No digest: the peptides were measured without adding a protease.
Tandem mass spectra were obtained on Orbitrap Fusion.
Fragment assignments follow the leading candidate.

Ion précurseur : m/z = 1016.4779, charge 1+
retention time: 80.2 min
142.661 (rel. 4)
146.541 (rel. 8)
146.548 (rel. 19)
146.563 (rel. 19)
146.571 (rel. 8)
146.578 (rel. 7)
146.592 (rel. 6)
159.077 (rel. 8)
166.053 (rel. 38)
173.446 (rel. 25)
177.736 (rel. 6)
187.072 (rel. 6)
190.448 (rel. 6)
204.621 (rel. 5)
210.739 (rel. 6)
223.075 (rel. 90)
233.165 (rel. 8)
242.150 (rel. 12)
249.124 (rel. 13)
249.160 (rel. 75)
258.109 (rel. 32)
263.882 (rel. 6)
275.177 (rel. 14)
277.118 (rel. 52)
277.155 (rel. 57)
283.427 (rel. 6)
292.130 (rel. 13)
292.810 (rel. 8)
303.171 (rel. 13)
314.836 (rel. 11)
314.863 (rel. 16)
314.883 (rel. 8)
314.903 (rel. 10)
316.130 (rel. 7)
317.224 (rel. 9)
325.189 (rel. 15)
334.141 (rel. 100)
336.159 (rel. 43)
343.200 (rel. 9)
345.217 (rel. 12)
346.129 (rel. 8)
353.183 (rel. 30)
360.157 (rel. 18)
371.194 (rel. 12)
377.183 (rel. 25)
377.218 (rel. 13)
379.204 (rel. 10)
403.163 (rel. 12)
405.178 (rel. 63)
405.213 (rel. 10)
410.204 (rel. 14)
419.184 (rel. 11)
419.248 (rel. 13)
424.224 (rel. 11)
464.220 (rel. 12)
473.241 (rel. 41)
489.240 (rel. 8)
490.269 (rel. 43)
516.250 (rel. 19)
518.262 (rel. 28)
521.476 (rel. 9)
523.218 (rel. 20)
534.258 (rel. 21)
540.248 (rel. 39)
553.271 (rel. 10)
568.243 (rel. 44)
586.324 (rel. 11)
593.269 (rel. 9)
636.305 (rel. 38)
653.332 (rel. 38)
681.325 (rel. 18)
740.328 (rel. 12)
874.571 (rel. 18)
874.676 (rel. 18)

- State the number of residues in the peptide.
  Peptide length = 9 residues.

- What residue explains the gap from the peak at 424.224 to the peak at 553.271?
  gap=129.047; residue=glutamate (E); residue mass=129.043

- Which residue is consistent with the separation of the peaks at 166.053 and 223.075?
  The two peaks differ by 57.022; this matches glycine (G), residue mass 57.021.

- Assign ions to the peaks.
  159.077 y2-64, 166.053 y1, 223.075 y2, 242.150 internal-GAL, 249.160 a2, 258.109 internal-EGA, 277.155 b2, 316.130 internal-FEG-18, 334.141 internal-FEG, 336.159 y3, 343.200 y4-64, 371.194 internal-EGAL, 405.178 internal-FEGA, 424.224 b3, 464.220 y5, 553.271 b4, 653.332 a6, 681.325 b6, 740.328 y7

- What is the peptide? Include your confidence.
  YIFEGALGM[Oxidation] (prob. 99%)

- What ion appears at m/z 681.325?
  The annotation at m/z 681.325 is b6, which stands for the first 6 residues (YIFEGA), charge 1+.

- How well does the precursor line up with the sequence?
  m/z (calc) = 1016.4757; error = +2.1 ppm.